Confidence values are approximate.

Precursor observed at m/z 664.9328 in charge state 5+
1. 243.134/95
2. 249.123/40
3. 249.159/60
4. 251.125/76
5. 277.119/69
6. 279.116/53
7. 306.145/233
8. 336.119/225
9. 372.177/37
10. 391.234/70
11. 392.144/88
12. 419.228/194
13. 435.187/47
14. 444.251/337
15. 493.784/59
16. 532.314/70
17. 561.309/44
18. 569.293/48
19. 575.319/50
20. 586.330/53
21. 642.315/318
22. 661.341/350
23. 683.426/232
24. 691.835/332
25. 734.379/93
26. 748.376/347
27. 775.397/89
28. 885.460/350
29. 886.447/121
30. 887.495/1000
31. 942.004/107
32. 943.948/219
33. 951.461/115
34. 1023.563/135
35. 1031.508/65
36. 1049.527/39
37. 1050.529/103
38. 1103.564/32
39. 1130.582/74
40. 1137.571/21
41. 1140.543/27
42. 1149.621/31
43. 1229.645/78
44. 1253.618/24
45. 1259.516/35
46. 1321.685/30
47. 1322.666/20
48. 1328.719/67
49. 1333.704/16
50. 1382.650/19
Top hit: LEEKKPPEADMNIFEDIGDYVPSTTKTPR
How sure: 90%
Other contenders: none
PTMs: none; Elemental formula: C146H230N36O50S; Monoisotopic mass: 3319.6282 Da; Explained intensity: 60%; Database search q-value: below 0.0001; Source protein: Protein Red (Ik, Q9Z1M8); Protein's organism: Mus musculus; Residues the ladder does not order: K4-D10, M11-N12, F14-E15, G18-D19, P22-R29
Identified fragments: 243.134 [b2]; 249.123 [FE-CO internal]; 277.119 [FE internal]; 336.119 [GDY internal]; 372.177 [b3]; 392.144 [FED internal]; 435.187 [GDYV internal]; 444.251 [y8++]; 493.784 [y9++]; 569.293 [b10++]; 575.319 [y10++]; 642.315 [y28^5]; 661.341 [y12++]; 691.835 [b12++]; 748.376 [b13++]; 775.397 [y14++]; 887.495 [y8]; 943.948 [b16++]; 1137.571 [b10]; 1149.621 [y10]; 1321.685 [y12]; 1382.650 [b12]

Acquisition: Organism of origin: Mus musculus. Recorded for this sample: material: nuclear extract; extract: GFP-trap immunoprecipitate. Digestion enzyme: trypsin. Spectra were recorded on Q Exactive HF-X using HCD fragmentation.